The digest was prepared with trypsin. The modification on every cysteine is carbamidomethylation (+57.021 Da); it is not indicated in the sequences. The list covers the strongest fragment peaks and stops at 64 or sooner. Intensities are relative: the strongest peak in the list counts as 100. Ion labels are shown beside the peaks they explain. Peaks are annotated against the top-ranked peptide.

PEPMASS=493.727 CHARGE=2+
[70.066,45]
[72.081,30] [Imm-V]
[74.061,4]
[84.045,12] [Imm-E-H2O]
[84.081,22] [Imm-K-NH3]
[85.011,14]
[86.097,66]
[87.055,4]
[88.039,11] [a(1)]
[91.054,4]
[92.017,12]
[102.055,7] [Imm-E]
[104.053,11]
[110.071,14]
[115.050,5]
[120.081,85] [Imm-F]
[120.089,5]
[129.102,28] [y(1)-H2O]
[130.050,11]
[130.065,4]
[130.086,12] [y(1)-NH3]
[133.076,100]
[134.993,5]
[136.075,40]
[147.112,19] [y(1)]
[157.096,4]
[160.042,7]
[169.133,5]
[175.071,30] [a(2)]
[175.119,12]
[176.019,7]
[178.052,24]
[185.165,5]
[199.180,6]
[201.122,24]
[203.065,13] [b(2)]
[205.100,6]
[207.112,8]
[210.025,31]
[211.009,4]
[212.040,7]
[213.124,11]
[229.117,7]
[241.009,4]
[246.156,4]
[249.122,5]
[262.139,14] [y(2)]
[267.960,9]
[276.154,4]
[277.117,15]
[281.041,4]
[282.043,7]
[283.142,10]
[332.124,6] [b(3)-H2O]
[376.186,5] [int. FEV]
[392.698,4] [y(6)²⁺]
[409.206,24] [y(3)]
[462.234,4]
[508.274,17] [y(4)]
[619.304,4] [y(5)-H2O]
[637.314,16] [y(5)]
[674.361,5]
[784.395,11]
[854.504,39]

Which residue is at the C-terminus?
K (lysine).

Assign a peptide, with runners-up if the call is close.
{"DSFEVFDK": "almost certain"}

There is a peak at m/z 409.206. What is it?
Ion: y(3). m/z: 409.206. Corresponds to the last 3 residues (FDK), charge 1+.